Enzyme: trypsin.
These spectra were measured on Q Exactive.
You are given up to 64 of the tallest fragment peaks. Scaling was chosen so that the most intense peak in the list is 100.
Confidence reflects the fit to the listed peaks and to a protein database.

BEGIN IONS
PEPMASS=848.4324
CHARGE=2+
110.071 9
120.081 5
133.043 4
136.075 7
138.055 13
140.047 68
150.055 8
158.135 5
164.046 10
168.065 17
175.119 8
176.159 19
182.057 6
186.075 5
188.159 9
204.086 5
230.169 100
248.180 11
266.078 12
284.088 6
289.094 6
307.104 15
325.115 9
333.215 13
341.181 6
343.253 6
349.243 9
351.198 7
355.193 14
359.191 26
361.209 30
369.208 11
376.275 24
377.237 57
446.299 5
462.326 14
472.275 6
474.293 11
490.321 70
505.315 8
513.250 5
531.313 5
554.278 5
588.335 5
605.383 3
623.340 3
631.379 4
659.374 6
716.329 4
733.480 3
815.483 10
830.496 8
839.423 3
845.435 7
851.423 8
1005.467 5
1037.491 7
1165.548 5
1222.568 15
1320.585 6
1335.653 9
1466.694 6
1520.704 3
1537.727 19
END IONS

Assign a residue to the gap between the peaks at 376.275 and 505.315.
The gap is 129.040, which matches glutamate (E), residue mass 129.043.

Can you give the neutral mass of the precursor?
With 1.00728 as the proton mass, (m/z − 1.00728) × 2 = 1694.850 Da.

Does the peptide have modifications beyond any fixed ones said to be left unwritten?
Yes, the peptide carries a TMT 6/10/11-plex tag on the N-terminus, carbamidomethylation on C8 and a TMT 6/10/11-plex tag on K11.

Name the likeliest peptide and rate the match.
(tmt)-MIGGAGEC(cam)WEK(tmt) (firm, 99%)

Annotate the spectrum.
133.04 imm C(cam) | 230.17 whole tag | 333.22 a(1) | 361.21 b(1) | 376.28 y(1) | 446.30 a(2) | 474.29 b(2) | 505.32 y(2) | 531.31 b(3) | 588.34 b(4) | 631.38 a(5) | 659.37 b(5) | 839.42 precursor-H2O++ | 845.44 b(7) | 851.42 y(4) | 1005.47 b(8) | 1037.49 y(6) | 1165.55 y(8) | 1222.57 y(9) | 1320.59 b(10) | 1335.65 y(10)

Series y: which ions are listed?
y1, y2, y4, y6, y8, y9 and y10.

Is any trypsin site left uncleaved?
No, none.

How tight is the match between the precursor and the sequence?
The calculated value is m/z 848.4336, and the resulting error is -1.4 ppm.